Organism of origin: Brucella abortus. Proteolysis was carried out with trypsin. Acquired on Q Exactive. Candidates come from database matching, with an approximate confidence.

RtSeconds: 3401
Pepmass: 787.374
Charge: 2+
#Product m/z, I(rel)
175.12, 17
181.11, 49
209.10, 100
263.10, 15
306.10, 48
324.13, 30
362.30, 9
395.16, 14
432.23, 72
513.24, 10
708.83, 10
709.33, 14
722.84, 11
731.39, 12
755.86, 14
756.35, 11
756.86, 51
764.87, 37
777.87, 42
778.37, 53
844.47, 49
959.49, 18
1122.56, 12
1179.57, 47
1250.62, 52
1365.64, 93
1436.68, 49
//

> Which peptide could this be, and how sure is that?
HADAGYDIALDWAR
Assignment confidence: confident
Could also be: none

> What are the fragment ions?
b2 209.10 | y12 1365.64 | y3 432.23 | precursor-H2O(2+) 778.37 | y11 1250.62 | a2 181.11 | y13 1436.68 | y7 844.47 | y10 1179.57 | b3 324.13 | y8 959.49 | y1 175.12 | b4 395.16 | y9 1122.56 | y6 731.39

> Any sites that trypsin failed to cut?
No, none.

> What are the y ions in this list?
y1, y3, y6, y7, y8, y9, y10, y11, y12 and y13.